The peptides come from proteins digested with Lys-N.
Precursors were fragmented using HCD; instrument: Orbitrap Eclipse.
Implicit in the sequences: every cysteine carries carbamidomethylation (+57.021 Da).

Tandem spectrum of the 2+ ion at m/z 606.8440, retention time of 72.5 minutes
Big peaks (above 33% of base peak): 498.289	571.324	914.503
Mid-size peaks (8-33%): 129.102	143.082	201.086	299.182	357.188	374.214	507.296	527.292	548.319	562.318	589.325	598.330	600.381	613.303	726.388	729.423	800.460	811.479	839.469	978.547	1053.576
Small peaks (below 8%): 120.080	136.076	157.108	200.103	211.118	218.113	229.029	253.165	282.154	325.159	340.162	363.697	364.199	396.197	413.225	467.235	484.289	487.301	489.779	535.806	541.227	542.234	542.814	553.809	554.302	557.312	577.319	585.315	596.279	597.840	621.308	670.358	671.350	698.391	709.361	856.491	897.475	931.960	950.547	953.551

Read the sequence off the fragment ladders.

At charge 2+, a precursor m/z of 606.8440 gives a neutral mass of 1211.673 Da.

Take water plus a proton (19.018) as the start and read the y series from the C-terminus:
y2 218.113: +199.095 = possibly A + Q (order not shown)
y3 374.214: +156.101 = R
y4 487.301: +113.087 = L/I
y5 600.381: +113.080 = L/I
y6 729.423: +129.042 = E
y7 800.460: +71.037 = A
y8 914.503: +114.043 = N
Last y -> MH+ (whole peptide): 298.18 = an unread stretch

b series, read from the N-terminus, starting from a proton (1.007):
b2 143.082: +142.075 = a mass that would fit A + A
b3 299.182: +156.100 = R
b4 413.225: +114.043 = N
b6 613.303: +200.078 = possibly A + E (order not shown)
b7 726.388: +113.085 = L/I
b8 839.469: +113.081 = L/I
MH+ - H2O - last b ion: 355.20 = an unread stretch

Combined: [142.075]RNAELLR[199.095]. These steps give only the mass of each gap. Any L could be I.

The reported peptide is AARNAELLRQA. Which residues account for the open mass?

AA weighs 142.074, for the gap of 142.075.
QA weighs 199.096, for the gap of 199.095.
Whole peptide: calculated 1211.673 Da, measured 1211.673.

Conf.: confident
Peak annotations:
mz,ion
571.324,y_10++
498.289,b_9++
914.503,y_8+
726.388,b_7+
613.303,b_6+
839.469,b_8+
600.381,y_5+
598.330,p-NH3++
978.547,b_9-NH3+
800.460,y_7+
729.423,y_6+
527.292,y_9-NH3++
357.188,y_3-NH3+
562.318,b_10++
299.182,b_3+
811.479,a_8+
374.214,y_3+
1053.576,y_9-NH3+
143.082,b_2+
201.086,y_2-NH3+
200.103,y_2-H2O+
487.301,y_4+
897.475,y_8-NH3+
218.113,y_2+
597.840,p-H2O++
535.806,y_9++
553.809,b_10-NH3++
489.779,b_9-NH3++
698.391,a_7+
413.225,b_4+
282.154,b_3-NH3+
396.197,b_4-NH3+
467.235,b_5-NH3+
709.361,b_7-NH3+
596.279,b_6-NH3+
363.697,b_7++